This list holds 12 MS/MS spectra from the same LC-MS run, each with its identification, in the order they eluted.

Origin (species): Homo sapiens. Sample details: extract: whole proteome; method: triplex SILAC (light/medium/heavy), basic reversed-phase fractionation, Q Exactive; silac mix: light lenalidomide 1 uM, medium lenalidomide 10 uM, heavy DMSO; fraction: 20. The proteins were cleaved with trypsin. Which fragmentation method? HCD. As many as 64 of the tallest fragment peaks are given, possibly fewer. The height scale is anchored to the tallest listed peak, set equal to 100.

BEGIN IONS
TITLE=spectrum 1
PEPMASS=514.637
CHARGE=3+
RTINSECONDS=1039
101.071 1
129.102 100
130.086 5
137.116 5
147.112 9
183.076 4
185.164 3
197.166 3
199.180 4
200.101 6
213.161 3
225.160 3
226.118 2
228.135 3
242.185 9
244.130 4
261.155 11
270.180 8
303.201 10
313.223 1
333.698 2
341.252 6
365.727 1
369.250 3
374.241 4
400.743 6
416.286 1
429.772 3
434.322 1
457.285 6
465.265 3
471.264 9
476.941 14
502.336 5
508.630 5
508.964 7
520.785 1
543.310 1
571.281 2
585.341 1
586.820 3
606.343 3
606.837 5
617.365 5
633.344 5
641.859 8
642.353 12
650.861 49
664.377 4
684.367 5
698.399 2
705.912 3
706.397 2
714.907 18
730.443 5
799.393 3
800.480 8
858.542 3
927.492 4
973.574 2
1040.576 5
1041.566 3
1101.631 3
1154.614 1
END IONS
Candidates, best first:
1. LKAQQDKLDKINK | secure
Stretches of unproven order: none
Explained peaks: 101.071 (Imm-Q) | 129.102 (y1-H2O+) | 130.086 (y1-NH3+) | 147.112 (y1+) | 200.101 (internal AQ) | 225.160 (b2-NH3+) | 228.135 (internal IN) | 242.185 (b2+) | 244.130 (y2-NH3+) | 261.155 (y2+) | 313.223 (b3+) | 365.727 (y6++) | 374.241 (y3+) | 429.772 (y7++) | 476.941 (y12+++) | 502.336 (y4+) | 508.630 (parent-H2O+++) | 508.964 (parent-NH3+++) | 520.785 (b9++) | 606.343 (y10-H2O++) | 606.837 (y10-NH3++) | 617.365 (y5+) | 641.859 (y11-H2O++) | 642.353 (y11-NH3++) | 650.861 (y11++) | 684.367 (b6+) | 698.399 (b12++) | 705.912 (y12-H2O++) | 706.397 (y12-NH3++) | 714.907 (y12++) | 730.443 (y6+) | 858.542 (y7+) | 973.574 (y8+) | 1040.576 (b9+) | 1101.631 (y9+)

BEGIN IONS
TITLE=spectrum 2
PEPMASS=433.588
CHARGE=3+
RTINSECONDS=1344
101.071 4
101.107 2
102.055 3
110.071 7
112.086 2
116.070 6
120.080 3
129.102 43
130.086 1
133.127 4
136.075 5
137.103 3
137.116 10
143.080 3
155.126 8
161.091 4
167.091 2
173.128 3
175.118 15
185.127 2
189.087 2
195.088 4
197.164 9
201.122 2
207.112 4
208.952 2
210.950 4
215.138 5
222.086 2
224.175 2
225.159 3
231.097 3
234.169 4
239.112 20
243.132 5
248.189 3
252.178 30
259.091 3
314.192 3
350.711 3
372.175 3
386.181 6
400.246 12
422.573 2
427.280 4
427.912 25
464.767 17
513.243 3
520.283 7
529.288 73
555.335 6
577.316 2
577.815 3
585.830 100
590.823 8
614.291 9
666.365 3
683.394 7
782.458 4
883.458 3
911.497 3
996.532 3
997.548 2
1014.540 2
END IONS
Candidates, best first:
1. KLEEVQQLRR | secure
Stretches of unproven order: Q6-R9
Explained peaks: 101.071 (Imm-Q) | 101.107 (a1+) | 102.055 (Imm-E) | 112.086 (Imm-R-NH3) | 175.118 (y1+) | 215.138 (internal LE-CO) | 224.175 (b2-H2O+) | 225.159 (b2-NH3+) | 231.097 (internal EE-CO) | 243.132 (internal LE) | 259.091 (internal EE) | 314.192 (y2-NH3+) | 350.711 (y5++) | 372.175 (internal LEE) | 400.246 (y6++) | 427.280 (y3-NH3+) | 427.912 (parent-NH3+++) | 464.767 (y7++) | 520.283 (y8-H2O++) | 529.288 (y8++) | 555.335 (y4-NH3+) | 577.316 (y9-NH3++) | 577.815 (y9-NH3++ isotope) | 585.830 (y9++) | 683.394 (y5-NH3+) | 782.458 (y6-NH3+) | 911.497 (y7-NH3+)

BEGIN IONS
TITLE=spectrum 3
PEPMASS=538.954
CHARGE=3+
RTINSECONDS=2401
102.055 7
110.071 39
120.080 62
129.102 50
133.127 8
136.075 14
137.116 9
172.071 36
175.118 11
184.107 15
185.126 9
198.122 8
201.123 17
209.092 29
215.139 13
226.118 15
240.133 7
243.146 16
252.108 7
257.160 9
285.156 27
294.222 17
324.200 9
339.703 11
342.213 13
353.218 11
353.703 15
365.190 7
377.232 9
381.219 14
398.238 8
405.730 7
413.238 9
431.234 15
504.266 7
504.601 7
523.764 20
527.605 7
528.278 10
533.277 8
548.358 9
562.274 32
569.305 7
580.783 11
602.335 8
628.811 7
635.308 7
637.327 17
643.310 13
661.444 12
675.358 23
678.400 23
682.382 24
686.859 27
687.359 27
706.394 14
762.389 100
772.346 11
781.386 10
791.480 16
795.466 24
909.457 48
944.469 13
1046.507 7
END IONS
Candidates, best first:
1. NKVLNHFSIMQQR | secure
Stretches of unproven order: N1-K2
Explained peaks: 110.071 (Imm-H) | 120.080 (Imm-F) | 175.118 (y1+) | 201.123 (internal SI) | 226.118 (b2-NH3+) | 243.146 (b2+) | 252.108 (internal NH) | 324.200 (b3-H2O+) | 342.213 (b3+) | 353.703 (b6++) | 365.190 (internal LNH) | 431.234 (y3+) | 523.764 (y8++) | 533.277 (parent-NH3+++) | 562.274 (y4+) | 580.783 (y9++) | 628.811 (y10-NH3++) | 637.327 (y10++) | 675.358 (y5+) | 678.400 (a6+) | 686.859 (y11++) | 687.359 (y11++ isotope) | 706.394 (b6+) | 762.389 (y6+) | 909.457 (y7+) | 1046.507 (y8+)

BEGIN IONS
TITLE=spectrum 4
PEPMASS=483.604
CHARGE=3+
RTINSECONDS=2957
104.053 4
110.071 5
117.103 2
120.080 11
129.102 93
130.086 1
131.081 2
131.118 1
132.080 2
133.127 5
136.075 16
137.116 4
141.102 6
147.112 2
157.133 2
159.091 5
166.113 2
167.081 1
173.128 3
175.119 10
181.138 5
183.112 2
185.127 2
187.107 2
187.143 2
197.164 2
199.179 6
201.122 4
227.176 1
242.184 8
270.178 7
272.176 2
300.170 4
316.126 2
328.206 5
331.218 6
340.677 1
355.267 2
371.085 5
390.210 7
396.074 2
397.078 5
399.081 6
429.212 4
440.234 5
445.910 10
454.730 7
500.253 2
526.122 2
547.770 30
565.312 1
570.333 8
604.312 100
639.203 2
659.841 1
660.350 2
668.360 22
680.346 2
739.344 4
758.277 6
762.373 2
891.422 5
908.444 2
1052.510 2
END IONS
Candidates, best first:
1. IKLWEVYGERR | secure
Stretches of unproven order: Y7-E9
Explained peaks: 136.075 (Imm-Y) | 159.091 (Imm-W) | 166.113 (y2++) | 175.119 (y1+) | 242.184 (b2+) | 272.176 (internal LW-CO) | 300.170 (internal LW) | 316.126 (internal WE) | 331.218 (y2+) | 340.677 (y5++) | 355.267 (b3+) | 390.210 (y6++) | 429.212 (internal LWE) | 445.910 (y10+++) | 454.730 (y7++) | 500.253 (y4-NH3+) | 547.770 (y8++) | 604.312 (y9++) | 659.841 (y10-NH3++) | 668.360 (y10++) | 680.346 (y5+) | 891.422 (y7-NH3+) | 908.444 (y7+)

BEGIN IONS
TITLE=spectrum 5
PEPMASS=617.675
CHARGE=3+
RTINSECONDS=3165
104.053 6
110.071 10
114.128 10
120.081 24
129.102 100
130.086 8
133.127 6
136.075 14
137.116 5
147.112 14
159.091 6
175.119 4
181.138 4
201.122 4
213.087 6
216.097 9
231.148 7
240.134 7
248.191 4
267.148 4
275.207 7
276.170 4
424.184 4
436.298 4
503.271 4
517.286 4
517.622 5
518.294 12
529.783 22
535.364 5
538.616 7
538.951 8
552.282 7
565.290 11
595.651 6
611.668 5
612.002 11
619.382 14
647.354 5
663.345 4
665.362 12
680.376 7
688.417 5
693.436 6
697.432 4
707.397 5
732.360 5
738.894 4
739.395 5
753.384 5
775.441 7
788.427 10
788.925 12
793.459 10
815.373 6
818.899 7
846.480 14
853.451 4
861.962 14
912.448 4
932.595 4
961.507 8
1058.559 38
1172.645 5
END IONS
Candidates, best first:
1. KFFEKLPDGTWNLKK | secure
Stretches of unproven order: F3-E4, G9-T10, W11-N12
Explained peaks: 120.081 (Imm-F) | 129.102 (y1-H2O+) | 130.086 (y1-NH3+) | 147.112 (y1+) | 159.091 (Imm-W) | 213.087 (internal PD) | 275.207 (y2+) | 276.170 (b2+) | 424.184 (internal FFE) | 503.271 (b8++) | 518.294 (internal FEKL) | 529.783 (y9++) | 552.282 (b4+) | 611.668 (parent-H2O+++) | 612.002 (parent-NH3+++) | 663.345 (b5-NH3+) | 680.376 (b5+) | 688.417 (y5+) | 732.360 (b12++) | 775.441 (b6-H2O+) | 788.427 (y13++) | 788.925 (y13++ isotope) | 793.459 (b6+) | 846.480 (y7+) | 853.451 (y14-NH3++) | 861.962 (y14++) | 961.507 (y8+) | 1058.559 (y9+)

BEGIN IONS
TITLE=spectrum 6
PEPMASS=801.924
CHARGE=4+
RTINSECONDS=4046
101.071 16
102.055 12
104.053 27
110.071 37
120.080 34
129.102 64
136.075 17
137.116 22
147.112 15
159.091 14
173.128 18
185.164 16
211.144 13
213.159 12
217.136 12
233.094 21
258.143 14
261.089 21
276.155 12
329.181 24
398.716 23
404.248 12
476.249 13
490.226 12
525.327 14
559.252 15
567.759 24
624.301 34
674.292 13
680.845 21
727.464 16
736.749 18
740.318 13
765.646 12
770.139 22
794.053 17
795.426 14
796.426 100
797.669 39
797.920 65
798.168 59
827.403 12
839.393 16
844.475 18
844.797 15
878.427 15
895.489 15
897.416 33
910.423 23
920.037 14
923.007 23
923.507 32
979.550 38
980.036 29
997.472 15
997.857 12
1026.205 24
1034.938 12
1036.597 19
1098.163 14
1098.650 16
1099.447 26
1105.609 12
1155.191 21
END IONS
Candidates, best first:
1. KSDVEDHSVHLLFSANRWEQVPLIKEK | probable
Stretches of unproven order: S2-D6, H7-V9, F13-V21, P22-I24
Explained peaks: 101.071 (Imm-Q) | 102.055 (Imm-E) | 110.071 (Imm-H) | 120.080 (Imm-F) | 129.102 (y1-H2O+) | 147.112 (y1+) | 159.091 (Imm-W) | 258.143 (y2-H2O+) | 276.155 (y2+) | 404.248 (y3+) | 490.226 (b9-H2O++) | 559.252 (b10-NH3++) | 567.759 (b10++) | 624.301 (b11++) | 674.292 (b6+) | 680.845 (b12++) | 727.464 (y6+) | 736.749 (y18+++) | 797.669 (parent-NH3++++) | 797.920 (parent-NH3++++ isotope) | 798.168 (parent-NH3++++ 2nd isotope) | 844.475 (y21+++) | 923.007 (y15++) | 923.507 (y15++ isotope) | 979.550 (y16++) | 997.472 (b9+) | 1026.205 (y26+++)

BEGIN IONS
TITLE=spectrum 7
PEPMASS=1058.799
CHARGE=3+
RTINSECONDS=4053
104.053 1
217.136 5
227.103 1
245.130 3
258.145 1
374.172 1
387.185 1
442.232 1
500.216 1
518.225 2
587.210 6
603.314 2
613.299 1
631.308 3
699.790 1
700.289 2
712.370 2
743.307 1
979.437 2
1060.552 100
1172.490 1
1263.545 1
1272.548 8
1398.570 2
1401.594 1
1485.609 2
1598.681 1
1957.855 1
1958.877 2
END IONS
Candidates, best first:
1. MLESGLPEMNDPYVLSPEDDDDHQKDGK | probable
Stretches of unproven order: M1-L2, S4-G5, P7-D11, P12-V14, P17-D22, H23-K28
Explained peaks: 104.053 (Imm-M) | 217.136 (a2+) | 245.130 (b2+) | 258.145 (internal SGL) | 374.172 (b3+) | 387.185 (internal LESG) | 500.216 (b5-H2O+) | 518.225 (b5+) | 587.210 (internal PEMND) | 603.314 (a6+) | 613.299 (b6-H2O+) | 631.308 (b6+) | 699.790 (y12++) | 700.289 (y12++ isotope) | 712.370 (y6+) | 743.307 (y13++) | 979.437 (y17++) | 1263.545 (y22-H2O++) | 1272.548 (y22++) | 1398.570 (y12+) | 1485.609 (y13+) | 1598.681 (y14+) | 1957.855 (y17+)

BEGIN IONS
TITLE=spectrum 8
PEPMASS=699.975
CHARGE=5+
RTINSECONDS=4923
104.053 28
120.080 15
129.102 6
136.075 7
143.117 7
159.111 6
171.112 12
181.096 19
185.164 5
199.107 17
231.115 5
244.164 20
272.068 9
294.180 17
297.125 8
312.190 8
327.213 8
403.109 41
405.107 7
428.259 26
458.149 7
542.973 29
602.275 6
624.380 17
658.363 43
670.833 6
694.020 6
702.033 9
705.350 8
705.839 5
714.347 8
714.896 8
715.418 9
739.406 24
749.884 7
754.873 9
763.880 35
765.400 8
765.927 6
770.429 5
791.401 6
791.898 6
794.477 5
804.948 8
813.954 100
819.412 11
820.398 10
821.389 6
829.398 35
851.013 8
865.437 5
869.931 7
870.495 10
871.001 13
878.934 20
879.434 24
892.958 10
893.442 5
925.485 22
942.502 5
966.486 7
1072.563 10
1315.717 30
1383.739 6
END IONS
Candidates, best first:
1. RVATPVDWKDGDSVMVLPTIPEEEAKKLFPK | probable
Stretches of unproven order: R1-A3, P5-V6, K9-D12, P18-I20, P21-F29, P30-K31
Explained peaks: 104.053 (Imm-M) | 120.080 (b2-NH3++) | 129.102 (y1-H2O+) | 143.117 (internal VA-CO) | 171.112 (internal VA) | 181.096 (internal TP-H2O) | 199.107 (internal TP) | 231.115 (internal VM) | 244.164 (y2+) | 294.180 (internal LPT-H2O) | 312.190 (internal LPT) | 327.213 (b3+) | 428.259 (b4+) | 542.973 (y14+++) | 624.380 (b6+) | 658.363 (y11++) | 670.833 (b12++) | 705.839 (b13-NH3++) | 714.347 (b13++) | 739.406 (b7+) | 754.873 (b14-H2O++) | 763.880 (b14++) | 804.948 (y14-H2O++) | 813.954 (y14++) | 820.398 (b15-H2O++) | 829.398 (b15++) | 869.931 (b16-H2O++) | 870.495 (y15++) | 871.001 (y15++ isotope) | 878.934 (b16++) | 879.434 (b16++ isotope) | 925.485 (b8+) | 1315.717 (y11+)

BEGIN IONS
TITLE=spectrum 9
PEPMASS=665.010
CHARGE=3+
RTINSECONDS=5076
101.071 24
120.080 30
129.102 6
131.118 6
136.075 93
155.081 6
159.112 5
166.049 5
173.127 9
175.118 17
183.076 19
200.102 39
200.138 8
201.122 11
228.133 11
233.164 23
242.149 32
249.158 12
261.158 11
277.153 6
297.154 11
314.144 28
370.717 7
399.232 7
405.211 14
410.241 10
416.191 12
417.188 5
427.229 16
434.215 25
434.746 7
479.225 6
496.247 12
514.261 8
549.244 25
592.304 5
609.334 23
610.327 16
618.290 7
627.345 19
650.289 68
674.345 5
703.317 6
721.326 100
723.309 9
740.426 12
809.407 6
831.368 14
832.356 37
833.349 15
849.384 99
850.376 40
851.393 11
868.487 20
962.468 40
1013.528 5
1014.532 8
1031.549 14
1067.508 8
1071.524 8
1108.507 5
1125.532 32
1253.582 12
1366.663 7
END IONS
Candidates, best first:
1. AQNLSIIQYLQATDC[Carbamidomethyl]VR | secure
Stretches of unproven order: A1-Q2, C15-V16
Explained peaks: 101.071 (Imm-Q) | 136.075 (Imm-Y) | 173.127 (internal LS-CO) | 175.118 (y1+) | 183.076 (b2-NH3+) | 200.102 (b2+) | 200.138 (internal NL-CO) | 201.122 (internal LS) | 228.133 (internal NL) | 242.149 (internal IQ) | 249.158 (internal YL-CO) | 277.153 (internal YL) | 314.144 (b3+) | 399.232 (a4+) | 405.211 (internal IQY) | 416.191 (y7-H2O++) | 417.188 (y3-NH3+) | 427.229 (b4+) | 434.215 (y3+) | 496.247 (b5-H2O+) | 514.261 (b5+) | 549.244 (y4+) | 609.334 (b6-H2O+) | 618.290 (y10-H2O++) | 627.345 (b6+) | 650.289 (y5+) | 703.317 (y6-H2O+) | 721.326 (y6+) | 740.426 (b7+) | 831.368 (y7-H2O+) | 832.356 (y7-NH3+) | 849.384 (y7+) | 868.487 (b8+) | 962.468 (y8+) | 1013.528 (b9-H2O+) | 1031.549 (b9+) | 1108.507 (y9-NH3+) | 1125.532 (y9+) | 1253.582 (y10+) | 1366.663 (y11+)

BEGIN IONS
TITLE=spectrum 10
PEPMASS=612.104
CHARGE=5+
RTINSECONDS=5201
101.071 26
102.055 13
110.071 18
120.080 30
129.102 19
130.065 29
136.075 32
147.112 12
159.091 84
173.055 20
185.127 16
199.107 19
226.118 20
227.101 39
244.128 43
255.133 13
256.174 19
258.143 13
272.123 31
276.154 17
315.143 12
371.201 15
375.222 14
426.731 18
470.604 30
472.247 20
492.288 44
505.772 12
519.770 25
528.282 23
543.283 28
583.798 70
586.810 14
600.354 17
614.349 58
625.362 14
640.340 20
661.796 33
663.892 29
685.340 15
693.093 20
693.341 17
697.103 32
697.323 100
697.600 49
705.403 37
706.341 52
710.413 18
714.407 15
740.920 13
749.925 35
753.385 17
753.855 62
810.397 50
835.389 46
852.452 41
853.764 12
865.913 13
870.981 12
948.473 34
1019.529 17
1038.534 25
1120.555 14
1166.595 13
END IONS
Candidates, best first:
1. N[Deamidated]GVPEALRGEVWQLLAGC[Carbamidomethyl]HNNDHLVEK | probable
Stretches of unproven order: N1-G2, P4-E5, A6-Q13, L15-A16, G17-D22, H23-L24
Explained peaks: 101.071 (Imm-Q) | 102.055 (Imm-E) | 110.071 (Imm-H) | 129.102 (y1-H2O+) | 147.112 (y1+) | 159.091 (Imm-W) | 173.055 (b2+) | 244.128 (a3+) | 258.143 (y2-H2O+) | 272.123 (b3+) | 276.154 (y2+) | 375.222 (y3+) | 625.362 (y5+) | 661.796 (y11++) | 753.855 (y13++) | 810.397 (y14++) | 853.764 (y22+++) | 865.913 (y15-NH3++)

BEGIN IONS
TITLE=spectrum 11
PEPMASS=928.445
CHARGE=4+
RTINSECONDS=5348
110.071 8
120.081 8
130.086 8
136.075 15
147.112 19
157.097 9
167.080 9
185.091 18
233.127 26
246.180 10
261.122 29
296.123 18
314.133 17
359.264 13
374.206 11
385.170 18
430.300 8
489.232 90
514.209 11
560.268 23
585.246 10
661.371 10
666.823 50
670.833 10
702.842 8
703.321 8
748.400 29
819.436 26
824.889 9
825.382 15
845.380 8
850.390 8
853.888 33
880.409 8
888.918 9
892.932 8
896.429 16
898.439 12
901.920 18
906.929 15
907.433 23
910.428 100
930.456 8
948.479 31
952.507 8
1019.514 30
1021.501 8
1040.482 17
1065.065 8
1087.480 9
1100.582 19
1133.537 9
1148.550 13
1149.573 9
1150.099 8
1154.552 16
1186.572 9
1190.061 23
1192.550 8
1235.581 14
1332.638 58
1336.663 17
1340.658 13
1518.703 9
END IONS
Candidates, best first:
1. [Carbamyl]-QHNDEC[Carbamidomethyl]KHLLSLMGIPYLDAPSEAEASC[Carbamidomethyl]AALVK | secure
Stretches of unproven order: Q1-S11, P16-Y17, L18-D19, C28-A29
Explained peaks: 110.071 (Imm-H) | 130.086 (y1-NH3+) | 136.075 (Imm-Y) | 147.112 (y1+) | 157.097 (internal PS-CO) | 167.080 (internal PS-H2O) | 185.091 (internal PS) | 233.127 (internal PY-CO) | 246.180 (y2+) | 261.122 (internal PY) | 296.123 (internal PSE-H2O) | 314.133 (internal PSE) | 359.264 (y3+) | 374.206 (internal IPY) | 385.170 (internal APSE) | 430.300 (y4+) | 489.232 (internal PYLD) | 514.209 (internal PSEAE) | 560.268 (internal PYLDA) | 585.246 (internal PSEAEA) | 661.371 (y6+) | 666.823 (y13++) | 703.321 (b11++) | 748.400 (y7+) | 819.436 (y8+) | 825.382 (b13++) | 845.380 (b14-NH3++) | 853.888 (b14++) | 888.918 (y17-H2O++) | 901.920 (b15-NH3++) | 910.428 (b15++) | 948.479 (y9+) | 1019.514 (y10+) | 1040.482 (b17++) | 1148.550 (y11+) | 1154.552 (b19++) | 1190.061 (b20++) | 1235.581 (y12+) | 1332.638 (y13+) | 1518.703 (b12+)

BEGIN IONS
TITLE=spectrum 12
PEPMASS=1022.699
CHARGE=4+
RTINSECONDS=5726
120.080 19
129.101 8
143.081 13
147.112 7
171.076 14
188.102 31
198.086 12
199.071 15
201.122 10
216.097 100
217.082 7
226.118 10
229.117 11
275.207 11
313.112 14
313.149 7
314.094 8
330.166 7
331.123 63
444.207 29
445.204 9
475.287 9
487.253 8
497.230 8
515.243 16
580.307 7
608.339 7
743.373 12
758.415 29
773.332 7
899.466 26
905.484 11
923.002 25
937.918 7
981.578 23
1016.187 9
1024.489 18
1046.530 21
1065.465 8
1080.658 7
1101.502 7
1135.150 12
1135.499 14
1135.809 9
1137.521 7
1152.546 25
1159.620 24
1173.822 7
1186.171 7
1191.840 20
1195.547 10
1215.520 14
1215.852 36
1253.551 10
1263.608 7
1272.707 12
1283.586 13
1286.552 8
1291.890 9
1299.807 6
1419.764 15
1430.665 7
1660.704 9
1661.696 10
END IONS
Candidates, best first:
1. NTDLAGNTEMEQC[Carbamidomethyl]HVDAIVDTLDDFMSC[Carbamidomethyl]FPWAEKK | probable
Stretches of unproven order: N1-T2, G6-A17, I18-D20, T21-L22, S27-C28, P30-W31, A32-E33
Explained peaks: 120.080 (Imm-F) | 129.101 (y1-H2O+) | 147.112 (y1+) | 188.102 (a2+) | 198.086 (b2-H2O+) | 199.071 (b2-NH3+) | 201.122 (internal DL-CO) | 216.097 (b2+) | 217.082 (internal TD) | 229.117 (internal DL) | 275.207 (y2+) | 313.112 (b3-H2O+) | 314.094 (b3-NH3+) | 330.166 (internal TDL) | 331.123 (b3+) | 444.207 (b4+) | 475.287 (y4+) | 497.230 (b5-H2O+) | 515.243 (b5+) | 758.415 (y6+) | 905.484 (y7+) | 937.918 (y15++) | 1101.502 (y18++) | 1152.546 (y9+) | 1191.840 (y30+++) | 1215.520 (y31+++) | 1215.852 (y31+++ isotope) | 1283.586 (y10+) | 1430.665 (y11+) | 1660.704 (y13+) | 1661.696 (y13+ isotope)